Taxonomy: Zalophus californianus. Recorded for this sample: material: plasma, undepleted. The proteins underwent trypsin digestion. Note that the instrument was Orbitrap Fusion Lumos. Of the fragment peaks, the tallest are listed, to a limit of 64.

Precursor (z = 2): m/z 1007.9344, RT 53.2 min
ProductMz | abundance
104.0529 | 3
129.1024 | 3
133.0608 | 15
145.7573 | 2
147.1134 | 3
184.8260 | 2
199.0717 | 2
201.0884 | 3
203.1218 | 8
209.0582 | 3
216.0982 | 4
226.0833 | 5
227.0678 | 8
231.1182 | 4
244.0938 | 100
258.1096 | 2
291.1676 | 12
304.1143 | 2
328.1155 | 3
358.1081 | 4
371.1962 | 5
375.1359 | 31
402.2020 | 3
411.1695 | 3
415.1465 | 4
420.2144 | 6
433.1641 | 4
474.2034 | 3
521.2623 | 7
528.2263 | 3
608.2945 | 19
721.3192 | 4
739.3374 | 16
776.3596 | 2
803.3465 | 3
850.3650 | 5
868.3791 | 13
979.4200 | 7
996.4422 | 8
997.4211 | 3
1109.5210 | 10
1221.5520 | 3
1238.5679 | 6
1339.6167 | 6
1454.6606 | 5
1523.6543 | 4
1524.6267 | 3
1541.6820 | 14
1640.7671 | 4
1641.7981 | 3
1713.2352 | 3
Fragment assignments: immonium M = 104.05; y1-18 = 129.10; y1 = 147.11; internal MV-28 = 203.12; a2 = 216.10; b2-18 = 226.08; b2-17 = 227.07; internal MV = 231.12; b2 = 244.09; internal QE = 258.11; y3 = 291.17; internal SDT = 304.11; b3-17 = 358.11; internal ELQ = 371.20; b3 = 375.14; y4-18 = 402.20; y4 = 420.21; b4 = 474.20; y5 = 521.26; y6 = 608.29; y7-18 = 721.32; y7 = 739.34; y8-18 = 850.37; y8 = 868.38; y9-17 = 979.42; y9 = 996.44; y10 = 1109.52; y11-17 = 1221.55; y11 = 1238.57; y12 = 1339.62; y13 = 1454.66; y14-18 = 1523.65; y14-17 = 1524.63; y14 = 1541.68; y15 = 1640.77
Suggested sequence: DQMVSDTELQEMSTEGSK
Assignment confidence: 0.99
Not ruled out: none close
Modified residues: none; Elemental formula: C79H131N21O36S2; Theoretical neutral mass: 2013.8507 Da; Backbone bonds with an ion: 15 of 17; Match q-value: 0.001; Protein match: Clusterin (CLU, A0A6J2DAG9); Location: 22-39; Observed mass: 2013.854 Da; Residues the ladder does not order: D1-Q2, G16-S17